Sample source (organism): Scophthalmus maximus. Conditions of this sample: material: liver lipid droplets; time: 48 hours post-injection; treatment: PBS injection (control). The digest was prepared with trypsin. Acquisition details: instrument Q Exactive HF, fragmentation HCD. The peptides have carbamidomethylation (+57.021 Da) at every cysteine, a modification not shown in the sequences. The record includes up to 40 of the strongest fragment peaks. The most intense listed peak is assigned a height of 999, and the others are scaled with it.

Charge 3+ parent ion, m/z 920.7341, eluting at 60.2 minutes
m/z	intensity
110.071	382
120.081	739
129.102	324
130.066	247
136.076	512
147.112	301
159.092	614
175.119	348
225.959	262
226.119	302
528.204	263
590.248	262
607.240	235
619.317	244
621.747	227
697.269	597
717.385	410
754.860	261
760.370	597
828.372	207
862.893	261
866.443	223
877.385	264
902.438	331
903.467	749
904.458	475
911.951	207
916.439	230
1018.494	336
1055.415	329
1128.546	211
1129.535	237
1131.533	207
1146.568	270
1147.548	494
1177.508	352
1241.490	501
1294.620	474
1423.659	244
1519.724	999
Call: SNHGPGM[Oxidation]PM[Oxidation]NWPQFEDWSIDLNR (good)
Mods: oxidation on M7 and oxidation on M9; Formula: C120H170N34O38S2; Calculated mass: 2759.1857 Da; Mass error: -1.9 ppm; Explained intensity: 57%; Source protein: Protein kinase C and casein kinase substrate in neurons 2 (PACSIN2, A0A2U9B2Z6); Precursor neutral mass: 2759.180 Da
Labelled peaks:
* 110.071 = H immonium
* 120.081 = F immonium
* 159.092 = W immonium
* 175.119 = y1
* 226.119 = internal PQ
* 528.204 = b10++
* 697.269 = b7
* 717.385 = y6
* 760.370 = y12++
* 903.467 = y7
* 1018.494 = y8
* 1055.415 = b10
* 1129.535 = y9-H2O
* 1147.548 = y9
* 1241.490 = b11
* 1294.620 = y10
* 1519.724 = y12